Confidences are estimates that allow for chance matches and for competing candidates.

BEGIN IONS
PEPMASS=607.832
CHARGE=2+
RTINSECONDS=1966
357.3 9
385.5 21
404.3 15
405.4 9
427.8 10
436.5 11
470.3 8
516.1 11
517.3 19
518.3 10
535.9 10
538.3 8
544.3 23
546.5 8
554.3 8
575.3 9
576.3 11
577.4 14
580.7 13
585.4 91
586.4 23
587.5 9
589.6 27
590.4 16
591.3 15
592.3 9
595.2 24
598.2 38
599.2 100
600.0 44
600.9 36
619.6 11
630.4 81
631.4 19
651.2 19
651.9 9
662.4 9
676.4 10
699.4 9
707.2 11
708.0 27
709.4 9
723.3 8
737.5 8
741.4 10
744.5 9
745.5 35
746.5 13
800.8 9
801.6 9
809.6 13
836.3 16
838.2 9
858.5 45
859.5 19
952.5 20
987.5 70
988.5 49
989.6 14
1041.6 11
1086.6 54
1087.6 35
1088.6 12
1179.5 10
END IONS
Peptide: KVELDNMPLR - very strong
Elemental formula: C52H91N15O16S | Intensity explained: 49% | Cleavages seen: 6 of 9 | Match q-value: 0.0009 | Measured neutral mass: 1213.649 Da
Peak identities:
630.4 y5
745.5 y6
858.5 y7
987.5 y8
1086.6 y9
357.3 b3
470.3 b4
585.4 b5
699.4 b6
599.2 precursor-H2O++
586.4 b5 13C
631.4 y5 13C
746.5 y6 13C
859.5 y7 13C
988.5 y8 13C
1087.6 y9 13C

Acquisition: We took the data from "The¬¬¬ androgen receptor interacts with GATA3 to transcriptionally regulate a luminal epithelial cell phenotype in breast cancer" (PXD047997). Derived from Homo sapiens. Conditions of this sample: material: breast cancer cell line chromatin; extract: chromatin immunoprecipitation (RIME). Enzymatic digestion was performed using trypsin. The instrument was LTQ Orbitrap Velos, and the fragmentation method was CID. Expect fragment mass errors of up to 0.5 m/z.